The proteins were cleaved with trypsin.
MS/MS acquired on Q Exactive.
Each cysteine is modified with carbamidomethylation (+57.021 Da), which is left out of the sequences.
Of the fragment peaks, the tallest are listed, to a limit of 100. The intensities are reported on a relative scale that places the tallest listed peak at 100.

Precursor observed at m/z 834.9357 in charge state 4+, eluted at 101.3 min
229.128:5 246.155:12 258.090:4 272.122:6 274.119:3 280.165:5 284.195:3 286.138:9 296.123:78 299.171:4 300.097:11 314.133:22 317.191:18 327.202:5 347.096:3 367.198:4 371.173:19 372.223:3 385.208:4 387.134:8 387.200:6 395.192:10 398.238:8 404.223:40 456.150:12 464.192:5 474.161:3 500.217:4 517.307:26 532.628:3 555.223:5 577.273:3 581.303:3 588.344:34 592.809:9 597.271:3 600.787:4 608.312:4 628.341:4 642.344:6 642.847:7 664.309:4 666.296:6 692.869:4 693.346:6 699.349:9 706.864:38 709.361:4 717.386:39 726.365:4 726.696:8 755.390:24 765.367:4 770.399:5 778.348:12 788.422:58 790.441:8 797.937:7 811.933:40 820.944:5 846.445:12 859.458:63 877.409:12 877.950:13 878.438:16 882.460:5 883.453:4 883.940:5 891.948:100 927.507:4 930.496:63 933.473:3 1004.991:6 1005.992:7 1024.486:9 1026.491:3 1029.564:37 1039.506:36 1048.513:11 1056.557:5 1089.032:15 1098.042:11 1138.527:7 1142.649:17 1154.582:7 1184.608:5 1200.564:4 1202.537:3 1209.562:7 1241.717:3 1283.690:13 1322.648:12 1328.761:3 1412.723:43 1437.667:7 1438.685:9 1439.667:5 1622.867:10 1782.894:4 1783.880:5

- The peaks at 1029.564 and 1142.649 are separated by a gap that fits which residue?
  Observed 113.085, residue mass 113.084, matched to leucine or isoleucine (L/I).

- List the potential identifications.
  IVNAIAAHHEQVEPICPESVLVAAAEALSAAR
ID confidence: 99%

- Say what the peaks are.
  246.155 is y2 +AR | 317.191 is y3 +A | 404.223 is y4 +S | 517.307 is y5 +L | 588.344 is y6 +A | 717.386 is y7 +E | 788.422 is y8 +A | 859.458 is y9 +A | 930.496 is y10 +A | 1029.564 is y11 +V | 1142.649 is y12 +L | 1241.717 is y13 +V | 327.202 is b3 +IVN | 398.238 is b4 +A | 927.507 is b9 | 1056.557 is b10 +E | 1184.608 is b11 +Q | 592.809 is b11(2+) | 1283.690 is b12 +V | 642.344 is b12(2+) | 1412.723 is b13 +E | 706.864 is b13(2+) | 755.390 is b14(2+) +P | 1622.867 is b15 +I | 811.933 is b15(2+) | 1782.894 is b16 +C | 891.948 is b16(2+) | 1004.991 is b18(2+) +PE | 1048.513 is b19(2+) +S | 699.349 is b19(3+) | 1098.042 is b20(2+) +V | 1154.582 is b21(2+) +L | 229.128 is y2-NH3 | 387.200 is y4-NH3 | 1039.506 is b19-H2O(2+) | 1089.032 is b20-H2O(2+) | 258.090 is internal-CP | 272.122 is internal-AAE | 274.119 is internal-IC | 284.195 is internal-LVA | 296.123 is internal-PES-H2O | 299.171 is internal-NAI | 314.133 is internal-PES | 371.173 is internal-PIC | 385.208 is internal-AEAL | 387.134 is internal-CPE | 474.161 is internal-CPES | 500.217 is internal-EPIC | 597.271 is internal-PICPE | 642.847 is b12(2+)+i

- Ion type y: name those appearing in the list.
  y2, y3, y4, y5, y6, y7, y8, y9, y10, y11, y12 and y13.